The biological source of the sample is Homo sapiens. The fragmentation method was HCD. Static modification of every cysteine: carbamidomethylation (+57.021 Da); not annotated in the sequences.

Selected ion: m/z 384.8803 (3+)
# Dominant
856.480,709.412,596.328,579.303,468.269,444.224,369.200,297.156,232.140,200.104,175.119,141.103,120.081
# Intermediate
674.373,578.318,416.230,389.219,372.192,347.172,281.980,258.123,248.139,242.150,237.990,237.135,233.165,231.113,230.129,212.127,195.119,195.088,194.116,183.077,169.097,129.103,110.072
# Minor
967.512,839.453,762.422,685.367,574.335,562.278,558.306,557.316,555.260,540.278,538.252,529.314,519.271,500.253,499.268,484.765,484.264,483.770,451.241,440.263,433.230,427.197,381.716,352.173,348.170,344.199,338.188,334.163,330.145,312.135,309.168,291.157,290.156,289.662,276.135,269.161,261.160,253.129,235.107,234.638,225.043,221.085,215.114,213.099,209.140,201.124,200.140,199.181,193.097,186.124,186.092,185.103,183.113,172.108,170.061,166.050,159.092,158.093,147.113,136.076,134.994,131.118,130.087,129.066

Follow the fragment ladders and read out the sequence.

The precursor is at m/z 384.8803, its charge is 3+, and its neutral mass is 1151.619 Da.

y series, reading in from the C-terminus, initial value water plus a proton (19.018):
y1 175.119: +156.101 = R
y2 232.140: +57.021 = G
y3 369.200: +137.060 = H
y4 468.269: +99.069 = V
y5 596.328: +128.059 = Q
y6 709.412: +113.084 = L/I
y7 856.480: +147.068 = F
Difference between MH+ and the last y ion: 296.15 = a gap, not read here

Series: b; read from: N-terminus; start: a proton (1.007):
b2 169.097: +168.090 = tentatively A + P, order unknown
b3 297.156: +128.059 = Q
b4 444.224: +147.068 = F
b6 685.367: +241.143 = tentatively L/I + Q, order unknown

These steps get as far as [168.090]QFLQVHGR, leaving the gaps open. Each L may be isoleucine.

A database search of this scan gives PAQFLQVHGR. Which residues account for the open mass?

168.090: PA, 168.090 by calculation
Its calculated mass is 1151.620 Da, and the precursor gives 1151.619.

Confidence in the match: 0.99
Fragment assignments:
175.119,y1
232.140,y2
369.200,y3
185.103,y3++
468.269,y4
234.638,y4++
596.328,y5
709.412,y6
856.480,y7
169.097,b2
297.156,b3
444.224,b4
685.367,b6
158.093,y1-NH3
215.114,y2-NH3
352.173,y3-NH3
451.241,y4-NH3
579.303,y5-NH3
290.156,y5-NH3++
839.453,y7-NH3
967.512,y8-NH3
484.264,y8-NH3++
427.197,b4-NH3
540.278,b5-NH3
141.103,a2
269.161,a3
416.230,a4
172.108,internal AQ-CO
195.088,internal HG
200.104,internal AQ
209.140,internal VH-CO
233.165,internal FL-CO
237.135,internal VH
242.150,internal LQ
248.139,internal QF-CO
261.160,internal FL
276.135,internal QF
347.172,internal AQF
389.219,internal QFL
110.072,imm H
120.081,imm F
484.765,y8-NH3++ isotope